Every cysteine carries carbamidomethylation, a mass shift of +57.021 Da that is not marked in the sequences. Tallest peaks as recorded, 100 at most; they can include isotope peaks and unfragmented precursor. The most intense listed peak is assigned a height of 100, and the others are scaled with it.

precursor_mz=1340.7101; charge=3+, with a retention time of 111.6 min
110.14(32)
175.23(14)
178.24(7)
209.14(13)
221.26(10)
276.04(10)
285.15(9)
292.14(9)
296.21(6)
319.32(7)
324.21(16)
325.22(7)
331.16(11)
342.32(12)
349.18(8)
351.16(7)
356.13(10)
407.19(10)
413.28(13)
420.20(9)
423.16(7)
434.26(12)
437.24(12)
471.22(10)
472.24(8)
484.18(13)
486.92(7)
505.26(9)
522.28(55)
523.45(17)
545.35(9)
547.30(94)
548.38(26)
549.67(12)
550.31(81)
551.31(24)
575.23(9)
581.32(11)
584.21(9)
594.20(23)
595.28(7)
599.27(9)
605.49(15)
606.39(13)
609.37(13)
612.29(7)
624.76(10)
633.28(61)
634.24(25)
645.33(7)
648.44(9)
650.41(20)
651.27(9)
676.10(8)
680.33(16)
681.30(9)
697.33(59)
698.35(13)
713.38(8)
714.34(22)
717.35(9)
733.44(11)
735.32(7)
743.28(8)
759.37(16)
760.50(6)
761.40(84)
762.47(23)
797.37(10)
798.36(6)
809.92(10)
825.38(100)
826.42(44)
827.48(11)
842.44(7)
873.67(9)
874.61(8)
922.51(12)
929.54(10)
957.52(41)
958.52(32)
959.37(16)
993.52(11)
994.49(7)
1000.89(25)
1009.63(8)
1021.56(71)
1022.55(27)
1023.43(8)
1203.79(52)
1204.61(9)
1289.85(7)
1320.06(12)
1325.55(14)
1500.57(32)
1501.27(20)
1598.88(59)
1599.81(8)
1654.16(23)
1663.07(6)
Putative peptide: ILDAHM(ox)QPVPPGVAGDLYLTGIQLAQGYLGRPDLTASR
Match confidence: almost certain
Modifications: oxidation on M6; Theoretical neutral mass: 4019.0939 Da; Error: +3.6 ppm; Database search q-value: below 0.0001; Stretches of unproven order: I1-D3, P10-V13, G15-D16, L17-I22, Q23-A25, Q26-L29, G30-R31, P32-D33, T35-S37
Interpreted peaks: 110.14 -> Imm-H; 175.23 -> y1; 209.14 -> b2-H2O; 324.21 -> b3-H2O; 342.32 -> b3; 349.18 -> b6^2; 413.28 -> b4; 434.26 -> y4; 486.92 -> y9^2; 522.28 -> a5; 547.30 -> y5; 548.38 -> y5+i; 550.31 -> b5; 551.31 -> b5+i; 645.33 -> y6-NH3; 697.33 -> b6; 698.35 -> b6+i; 717.35 -> y13^2; 759.37 -> y7; 760.50 -> y7+i; 825.38 -> b7; 826.42 -> b7+i; 873.67 -> y16^2; 922.51 -> b8; 993.52 -> a9 or b19-H2O^2; 1021.56 -> b9; 1022.55 -> b9+i; 1203.79 -> y22^2; 1289.85 -> y24^2; 1325.55 -> y25^2; 1500.57 -> y29^2

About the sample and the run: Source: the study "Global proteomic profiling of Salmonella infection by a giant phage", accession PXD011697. Organism: Salmonella phage SPN3US. Conditions of this sample: material: cells; medium: M9CA medium with glucose. Peptides were produced with trypsin as the protease. Mass spectrometer used: Orbitrap Fusion Lumos. Expect fragment mass errors of up to 0.5 m/z.